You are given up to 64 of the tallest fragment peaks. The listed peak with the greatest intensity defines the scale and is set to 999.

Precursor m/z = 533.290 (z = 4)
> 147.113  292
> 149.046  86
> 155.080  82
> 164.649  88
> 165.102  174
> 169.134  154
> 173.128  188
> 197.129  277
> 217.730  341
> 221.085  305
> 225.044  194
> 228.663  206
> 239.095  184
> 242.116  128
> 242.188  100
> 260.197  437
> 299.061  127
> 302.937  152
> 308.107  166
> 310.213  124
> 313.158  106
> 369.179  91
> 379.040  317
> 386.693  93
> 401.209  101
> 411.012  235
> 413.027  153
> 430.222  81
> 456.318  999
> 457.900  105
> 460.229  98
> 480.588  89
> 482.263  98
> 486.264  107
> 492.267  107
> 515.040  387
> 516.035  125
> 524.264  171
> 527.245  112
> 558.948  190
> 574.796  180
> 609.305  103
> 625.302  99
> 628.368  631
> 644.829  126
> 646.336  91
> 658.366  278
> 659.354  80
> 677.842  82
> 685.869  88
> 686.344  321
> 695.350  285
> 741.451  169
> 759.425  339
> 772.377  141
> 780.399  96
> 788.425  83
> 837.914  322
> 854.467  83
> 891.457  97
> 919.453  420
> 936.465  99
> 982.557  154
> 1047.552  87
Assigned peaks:
147.113  y1
260.197  y2
456.318  y4
228.663  y4++
628.368  y6
741.451  y7
982.557  y10
524.264  b4
625.302  b5
313.158  b5++
772.377  b6
386.693  b6++
919.453  b7
460.229  b7++
1047.552  b8
574.796  b9++
695.350  b12++
780.399  b14++
837.914  b15++
558.948  b15+++
242.188  y2-H2O
686.344  b12-H2O++
155.080  int PG
169.134  int PV-CO
197.129  int PV
242.116  int PGS
310.213  int PVL
369.179  int GDPV
527.245  int PGSLGD
Suggested sequence: THRETFFKTPGSLGDPVLK, almost certain, 99%
Calculated mass: 2129.1269 Da | Organism: Homo sapiens | Residues the ladder does not order: T1-E4, P10-S12, P16-V17

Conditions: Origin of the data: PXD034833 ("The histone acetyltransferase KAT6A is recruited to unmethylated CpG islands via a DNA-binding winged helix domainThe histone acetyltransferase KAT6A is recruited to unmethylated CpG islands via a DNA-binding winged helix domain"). Species of origin: Homo sapiens. The proteins were cleaved with trypsin. Recorded with HCD fragmentation (instrument: Q Exactive HF).